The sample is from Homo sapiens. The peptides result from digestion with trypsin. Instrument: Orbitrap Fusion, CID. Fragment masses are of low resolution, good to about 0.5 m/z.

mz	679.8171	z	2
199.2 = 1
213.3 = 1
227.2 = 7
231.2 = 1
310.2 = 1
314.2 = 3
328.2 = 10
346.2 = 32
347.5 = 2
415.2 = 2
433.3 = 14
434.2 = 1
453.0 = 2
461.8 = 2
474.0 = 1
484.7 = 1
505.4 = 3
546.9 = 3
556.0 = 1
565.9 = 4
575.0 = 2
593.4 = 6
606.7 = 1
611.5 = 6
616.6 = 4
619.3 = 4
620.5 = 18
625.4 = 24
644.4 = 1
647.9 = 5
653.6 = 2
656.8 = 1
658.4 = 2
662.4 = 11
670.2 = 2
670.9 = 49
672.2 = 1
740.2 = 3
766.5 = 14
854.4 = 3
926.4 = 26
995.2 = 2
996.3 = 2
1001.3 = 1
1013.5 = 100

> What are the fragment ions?
m/z 328.2: y3-H2O
m/z 346.2: y3
m/z 433.3: y4
m/z 434.2: y4 13C
m/z 505.4: b2
m/z 593.4: y5
m/z 619.3: b3
m/z 670.9: prec-H2O²⁺
m/z 740.2: y6
m/z 766.5: b4
m/z 854.4: y7
m/z 926.4: b5
m/z 1013.5: b6

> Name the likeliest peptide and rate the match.
[TMT6plex]-QFNFC[Carbamidomethyl]SPET - almost certain, 99%

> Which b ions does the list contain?
b2, b3, b4, b5 and b6.